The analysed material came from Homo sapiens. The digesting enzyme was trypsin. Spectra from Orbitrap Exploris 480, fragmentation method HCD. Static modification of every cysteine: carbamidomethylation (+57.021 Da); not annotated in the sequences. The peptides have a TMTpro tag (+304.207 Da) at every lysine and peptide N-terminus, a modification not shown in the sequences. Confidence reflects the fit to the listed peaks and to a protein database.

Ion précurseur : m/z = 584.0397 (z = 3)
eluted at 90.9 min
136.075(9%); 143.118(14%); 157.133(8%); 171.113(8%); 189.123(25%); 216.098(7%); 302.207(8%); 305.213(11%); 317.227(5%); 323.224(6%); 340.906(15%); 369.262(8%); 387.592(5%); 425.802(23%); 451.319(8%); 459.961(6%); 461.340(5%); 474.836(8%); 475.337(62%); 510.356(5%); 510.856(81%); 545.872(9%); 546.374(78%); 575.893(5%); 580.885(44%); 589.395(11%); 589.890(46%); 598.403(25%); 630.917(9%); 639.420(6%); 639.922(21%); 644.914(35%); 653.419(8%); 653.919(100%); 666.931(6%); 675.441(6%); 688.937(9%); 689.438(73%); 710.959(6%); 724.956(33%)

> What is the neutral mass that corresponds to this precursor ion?
It comes to 1749.097 Da, via (m/z − 1.00728) × 3.

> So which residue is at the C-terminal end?
Leucine or isoleucine, i.e. L/I.

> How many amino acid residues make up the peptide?
12 amino acid residues.

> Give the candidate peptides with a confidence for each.
KLVAASQAALGL [secure, 99%]

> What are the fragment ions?
b7^2 = 653.919; b4^2 = 510.856; b5^2 = 546.374; b8^2 = 689.438; b3^2 = 475.337; b6^2 = 589.890; b6-H2O^2 = 580.885; b7-H2O^2 = 644.914; b9^2 = 724.956; y2 = 189.123; b2^2 = 425.802; tag ion = 305.213; y2-H2O = 171.113; b1^2 = 369.262; y3 = 302.207; internal-SQ = 216.098